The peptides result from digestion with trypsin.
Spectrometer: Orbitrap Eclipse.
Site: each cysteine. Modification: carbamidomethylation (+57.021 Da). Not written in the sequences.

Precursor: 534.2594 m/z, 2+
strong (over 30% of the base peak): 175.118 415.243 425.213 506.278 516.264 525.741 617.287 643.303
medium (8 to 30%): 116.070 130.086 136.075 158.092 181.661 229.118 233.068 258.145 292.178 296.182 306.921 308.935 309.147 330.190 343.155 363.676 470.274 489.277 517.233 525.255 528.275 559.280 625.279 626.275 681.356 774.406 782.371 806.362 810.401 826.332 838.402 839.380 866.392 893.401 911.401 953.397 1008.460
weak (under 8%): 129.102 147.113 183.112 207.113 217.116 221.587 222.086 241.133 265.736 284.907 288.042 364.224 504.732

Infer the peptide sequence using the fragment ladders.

With a charge of 2+, the precursor at m/z 534.2594 amounts to 1066.504 Da as a neutral molecule.

y ladder (C-terminus first), start = water + proton (19.018):
y1 175.118: +156.100 = R
y3 425.213: +250.095 = a gap that could be S + Y
y? 782.371: +357.158 = a gap, not read here
y? 911.401: +129.030 = E
Subtracting the last y ion from MH+: 156.11 = R

b ions read from the N-terminal end; the starting point is a proton (1.007):
b? 528.275: +527.268 = a gap, not read here
b? 643.303: +115.028 = D
b? 806.362: +163.059 = Y
b? 893.401: +87.039 = S
What is left from the last b ion to MH+ less water: 156.10 = R

Between the cleavages of b 528.275 and y 782.371, by the precursor mass: 242.13 = a gap that could be E + L/I, or K + N

What the steps support is RE[242.13 Da]DYSR; they leave the rest open.

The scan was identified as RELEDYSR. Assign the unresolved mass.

242.13 Da is LE, whose residues add up to 242.127.
Peptide mass: 1066.504 Da (calculated).

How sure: 0.99
Fragment matches:
y1	175.118
y3	425.213
y6	782.371
y7	911.401
b4	528.275
b5	643.303
b6	806.362
b7	893.401
y1-NH3	158.092
b5-NH3	626.275
precursor-H2O++	525.255
precursor-NH3++	525.741
Imm-Y	136.075